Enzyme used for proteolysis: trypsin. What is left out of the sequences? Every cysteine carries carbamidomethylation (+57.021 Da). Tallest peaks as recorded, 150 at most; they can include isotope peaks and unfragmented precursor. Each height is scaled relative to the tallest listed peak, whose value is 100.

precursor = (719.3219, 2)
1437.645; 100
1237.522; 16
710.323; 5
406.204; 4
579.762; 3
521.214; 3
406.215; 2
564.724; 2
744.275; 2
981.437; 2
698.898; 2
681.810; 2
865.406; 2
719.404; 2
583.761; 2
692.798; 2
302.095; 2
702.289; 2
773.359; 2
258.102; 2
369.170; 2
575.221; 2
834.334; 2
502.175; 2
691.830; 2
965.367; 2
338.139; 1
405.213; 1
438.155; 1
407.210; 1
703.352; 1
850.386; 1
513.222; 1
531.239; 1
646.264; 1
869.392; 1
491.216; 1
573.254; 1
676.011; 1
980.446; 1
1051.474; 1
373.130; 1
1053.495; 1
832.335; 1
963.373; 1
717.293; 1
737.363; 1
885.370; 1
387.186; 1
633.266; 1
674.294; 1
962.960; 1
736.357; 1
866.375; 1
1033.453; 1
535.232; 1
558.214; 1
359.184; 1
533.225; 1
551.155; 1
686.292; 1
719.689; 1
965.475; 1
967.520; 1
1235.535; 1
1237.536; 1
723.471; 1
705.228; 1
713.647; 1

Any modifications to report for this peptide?
No, nothing to report.

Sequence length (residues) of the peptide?
Its length is 14 residues.

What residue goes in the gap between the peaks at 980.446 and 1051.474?
Gap 71.028: alanine (A), residue mass 71.037.

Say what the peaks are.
[(369.170, "b4-H2O+"), (387.186, "b4+"), (406.215, "y4+"), (573.254, "b6+"), (583.761, "y11++"), (702.289, "b7+"), (710.323, "precursor-H2O++"), (736.357, "y7+"), (865.406, "y8+"), (980.446, "y9+"), (1033.453, "y10-H2O+"), (1051.474, "y10+"), (1237.522, "y12+")]

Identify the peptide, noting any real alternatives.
{"SLADADEKSDAMGK": 0.99}

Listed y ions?
y4, y7, y8, y9, y10, y11 and y12.

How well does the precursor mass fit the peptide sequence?
m/z calculated: 719.3299. Resulting error: -11.2 ppm.

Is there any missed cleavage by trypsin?
1: after K8.